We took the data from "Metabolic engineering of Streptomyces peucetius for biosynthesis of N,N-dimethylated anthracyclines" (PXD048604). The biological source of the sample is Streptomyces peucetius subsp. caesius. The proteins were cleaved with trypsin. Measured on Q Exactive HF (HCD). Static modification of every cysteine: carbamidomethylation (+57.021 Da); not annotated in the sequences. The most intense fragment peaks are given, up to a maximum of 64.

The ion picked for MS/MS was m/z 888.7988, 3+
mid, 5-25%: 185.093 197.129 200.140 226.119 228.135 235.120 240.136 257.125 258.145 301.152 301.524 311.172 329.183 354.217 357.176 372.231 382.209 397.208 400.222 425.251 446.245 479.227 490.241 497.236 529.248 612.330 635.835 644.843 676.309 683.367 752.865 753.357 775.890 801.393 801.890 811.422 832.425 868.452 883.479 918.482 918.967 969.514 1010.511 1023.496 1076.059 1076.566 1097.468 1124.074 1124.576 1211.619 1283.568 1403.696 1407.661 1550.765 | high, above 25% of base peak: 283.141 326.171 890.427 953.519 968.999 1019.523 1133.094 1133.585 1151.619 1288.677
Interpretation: AATGVNLTTTALFDHPTPSATATHVR[Methyl] [outside chance, 35%] or anything else [favoured, 65%]
Identified fragments: y9 (953.519) | y11 (1151.619) | y12 (1288.677) | y12^2+ (644.843) | y13 (1403.696) | y14 (1550.765) | y14^2+ (775.890) | y15^2+ (832.425) | y17^2+ (918.482) | y18^2+ (968.999) | y19^2+ (1019.523) | y20^2+ (1076.059) | y21^2+ (1133.094) | b4 (301.152) | b5 (400.222) | y12-18^2+ (635.835) | y19-18^2+ (1010.511) | y21-18^2+ (1124.074) | y21-17^2+ (1124.576) | b3-18 (226.119) | b4-18 (283.141) | b5-18 (382.209) | b6-17 (497.236) | internal PS (185.093) | internal NL-28 (200.140) | internal NL (228.135) | internal HP (235.120) | internal TGV-18 (240.136) | internal TGV (258.145) | internal NLT-18 (311.172) | internal NLT (329.183) | internal TPSA (357.176) | y20^2+ isotope (1076.566)